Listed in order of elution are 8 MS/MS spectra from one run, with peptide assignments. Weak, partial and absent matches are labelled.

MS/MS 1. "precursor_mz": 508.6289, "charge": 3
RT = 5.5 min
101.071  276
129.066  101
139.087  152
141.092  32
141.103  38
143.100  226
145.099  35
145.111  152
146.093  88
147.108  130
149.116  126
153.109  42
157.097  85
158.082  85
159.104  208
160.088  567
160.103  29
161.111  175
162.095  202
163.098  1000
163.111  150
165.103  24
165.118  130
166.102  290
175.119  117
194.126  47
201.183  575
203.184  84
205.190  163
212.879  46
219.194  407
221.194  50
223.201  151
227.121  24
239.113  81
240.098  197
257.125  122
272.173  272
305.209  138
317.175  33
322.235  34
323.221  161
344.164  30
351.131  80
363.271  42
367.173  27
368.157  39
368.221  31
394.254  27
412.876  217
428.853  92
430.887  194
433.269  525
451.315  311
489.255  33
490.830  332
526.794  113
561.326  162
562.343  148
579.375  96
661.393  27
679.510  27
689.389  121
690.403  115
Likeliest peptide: (+304.21)-QQQQQQK(+304.21) 55%
What each peak is: Q immonium = 101.071; intact tag = 305.209; b1+ = 433.269; y1+ = 451.315; b2+ = 561.326; y2-NH3+ = 562.343; y2+ = 579.375; a3+ = 661.393; b3+ = 689.389; y3-NH3+ = 690.403

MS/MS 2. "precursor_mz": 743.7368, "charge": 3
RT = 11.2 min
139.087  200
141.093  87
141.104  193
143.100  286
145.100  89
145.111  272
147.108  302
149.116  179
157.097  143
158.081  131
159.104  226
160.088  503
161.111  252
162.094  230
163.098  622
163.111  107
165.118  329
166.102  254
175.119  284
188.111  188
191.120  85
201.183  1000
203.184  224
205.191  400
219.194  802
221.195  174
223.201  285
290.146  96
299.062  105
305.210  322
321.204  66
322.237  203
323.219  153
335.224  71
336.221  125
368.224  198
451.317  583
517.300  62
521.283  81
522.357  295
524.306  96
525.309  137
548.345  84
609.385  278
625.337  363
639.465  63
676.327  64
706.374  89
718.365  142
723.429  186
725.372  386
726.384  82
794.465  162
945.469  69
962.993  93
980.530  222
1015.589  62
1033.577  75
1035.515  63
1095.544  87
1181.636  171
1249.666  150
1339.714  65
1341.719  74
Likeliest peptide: not identified

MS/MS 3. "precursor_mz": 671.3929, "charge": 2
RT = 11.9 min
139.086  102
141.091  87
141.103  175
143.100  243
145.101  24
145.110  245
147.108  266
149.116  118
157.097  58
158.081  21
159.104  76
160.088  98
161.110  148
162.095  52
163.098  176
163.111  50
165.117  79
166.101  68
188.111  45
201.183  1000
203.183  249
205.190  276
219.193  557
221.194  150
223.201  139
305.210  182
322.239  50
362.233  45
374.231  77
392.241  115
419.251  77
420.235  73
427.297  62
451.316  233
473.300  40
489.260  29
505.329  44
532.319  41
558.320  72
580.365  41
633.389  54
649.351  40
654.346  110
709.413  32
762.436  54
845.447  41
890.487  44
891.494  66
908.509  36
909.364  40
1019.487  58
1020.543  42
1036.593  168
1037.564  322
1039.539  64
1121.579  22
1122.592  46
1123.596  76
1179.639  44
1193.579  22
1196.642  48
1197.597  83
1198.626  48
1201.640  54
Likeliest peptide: no peptide assigned

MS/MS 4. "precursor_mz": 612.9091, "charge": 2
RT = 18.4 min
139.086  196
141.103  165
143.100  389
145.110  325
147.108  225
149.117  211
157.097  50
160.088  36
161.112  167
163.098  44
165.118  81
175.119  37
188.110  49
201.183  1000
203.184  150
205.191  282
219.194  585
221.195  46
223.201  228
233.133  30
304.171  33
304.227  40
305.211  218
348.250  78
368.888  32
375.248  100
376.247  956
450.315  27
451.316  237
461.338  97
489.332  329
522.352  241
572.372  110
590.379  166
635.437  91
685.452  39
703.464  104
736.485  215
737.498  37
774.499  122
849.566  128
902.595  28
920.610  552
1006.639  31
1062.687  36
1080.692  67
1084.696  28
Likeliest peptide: no reliable match

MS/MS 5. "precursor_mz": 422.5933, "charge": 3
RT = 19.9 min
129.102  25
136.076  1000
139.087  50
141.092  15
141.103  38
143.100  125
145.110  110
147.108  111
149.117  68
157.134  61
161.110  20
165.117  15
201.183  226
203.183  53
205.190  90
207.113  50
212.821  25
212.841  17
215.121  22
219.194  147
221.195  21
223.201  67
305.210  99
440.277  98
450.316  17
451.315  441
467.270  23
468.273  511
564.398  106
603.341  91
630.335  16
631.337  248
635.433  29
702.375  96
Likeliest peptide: (+42.01)-M(+15.99)RRTVLK(+304.21) 25%
What each peak is: intact tag = 305.210; y1+ = 451.315; y2+ = 564.398; b5+ = 702.375

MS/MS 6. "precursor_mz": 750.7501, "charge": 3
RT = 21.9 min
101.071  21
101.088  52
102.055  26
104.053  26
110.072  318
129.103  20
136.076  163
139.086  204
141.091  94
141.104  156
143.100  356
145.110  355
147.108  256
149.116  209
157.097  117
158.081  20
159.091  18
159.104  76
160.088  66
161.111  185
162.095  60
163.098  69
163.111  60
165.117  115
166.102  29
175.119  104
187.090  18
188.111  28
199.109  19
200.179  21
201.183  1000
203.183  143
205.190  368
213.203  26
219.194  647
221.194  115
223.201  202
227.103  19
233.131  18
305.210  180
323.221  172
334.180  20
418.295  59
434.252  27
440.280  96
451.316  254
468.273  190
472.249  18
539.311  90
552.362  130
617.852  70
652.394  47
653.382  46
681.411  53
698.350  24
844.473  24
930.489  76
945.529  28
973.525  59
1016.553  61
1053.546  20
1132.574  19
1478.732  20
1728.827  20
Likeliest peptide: none found

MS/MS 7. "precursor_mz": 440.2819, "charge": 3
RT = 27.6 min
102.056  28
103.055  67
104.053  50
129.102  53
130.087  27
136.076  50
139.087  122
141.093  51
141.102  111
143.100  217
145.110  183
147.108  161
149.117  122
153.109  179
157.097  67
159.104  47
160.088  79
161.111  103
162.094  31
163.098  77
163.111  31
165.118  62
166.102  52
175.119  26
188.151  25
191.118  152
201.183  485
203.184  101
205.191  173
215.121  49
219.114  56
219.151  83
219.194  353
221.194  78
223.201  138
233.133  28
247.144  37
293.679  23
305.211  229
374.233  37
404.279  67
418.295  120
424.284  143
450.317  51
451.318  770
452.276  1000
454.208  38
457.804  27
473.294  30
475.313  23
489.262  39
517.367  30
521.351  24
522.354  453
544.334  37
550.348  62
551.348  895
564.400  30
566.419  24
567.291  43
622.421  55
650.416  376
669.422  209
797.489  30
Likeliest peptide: (+304.21)-VPAPAQK(+304.21) 30%
What each peak is: intact tag = 305.211; y4++ = 374.233; b1+ = 404.279; y1+ = 451.318; y3+ = 650.416; b4+ = 669.422

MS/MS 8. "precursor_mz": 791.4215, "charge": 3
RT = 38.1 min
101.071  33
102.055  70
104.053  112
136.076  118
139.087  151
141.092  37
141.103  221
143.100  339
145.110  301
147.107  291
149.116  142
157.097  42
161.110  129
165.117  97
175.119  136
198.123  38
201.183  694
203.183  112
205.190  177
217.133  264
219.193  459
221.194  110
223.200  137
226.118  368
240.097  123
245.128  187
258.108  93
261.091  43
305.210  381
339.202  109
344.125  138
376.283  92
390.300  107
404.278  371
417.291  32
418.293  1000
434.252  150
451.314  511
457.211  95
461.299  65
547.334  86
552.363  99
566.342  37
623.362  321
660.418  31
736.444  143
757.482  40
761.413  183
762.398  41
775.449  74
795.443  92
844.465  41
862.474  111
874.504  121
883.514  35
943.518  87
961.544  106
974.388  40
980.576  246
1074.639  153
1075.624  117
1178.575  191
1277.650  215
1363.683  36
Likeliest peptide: unidentified
Seems to contain ions of: (+304.21)-IPMDLMEQEPFLGDK(+304.21)/3 at m/z 791.09, with y2+ = 566.342; y3+ = 623.362; b4+ = 761.413; b5+ = 874.504; y5+ = 883.514; y6+ = 980.576

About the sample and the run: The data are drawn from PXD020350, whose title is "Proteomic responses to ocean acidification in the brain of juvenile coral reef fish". The material is from Acanthochromis polyacanthus. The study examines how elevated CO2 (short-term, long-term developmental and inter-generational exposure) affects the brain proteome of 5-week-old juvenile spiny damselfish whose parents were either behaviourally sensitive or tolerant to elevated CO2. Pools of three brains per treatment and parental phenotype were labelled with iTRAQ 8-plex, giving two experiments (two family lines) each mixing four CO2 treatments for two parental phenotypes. Whole brain proteins from AllPrep flow-through, acetone precipitated, urea lysis, trypsin digestion, Sep-Pak desalting, iTRAQ 8-plex labelling of pooled samples, SCX fractionation into 15 fractions, nanoLC-MS/MS on Q Exactive HF, positive mode, top-10 HCD, three technical replicates. Sample details: material: whole brain; time: juvenile, 5 weeks old; extract: protein, tryptic peptides, SCX fractionated; mixed channels: control and elevated CO2 (short-term, long-term, inter-generational) for sensitive and tolerant parental phenotypes. Enzyme: trypsin. The mass spectrometer was Q Exactive HF.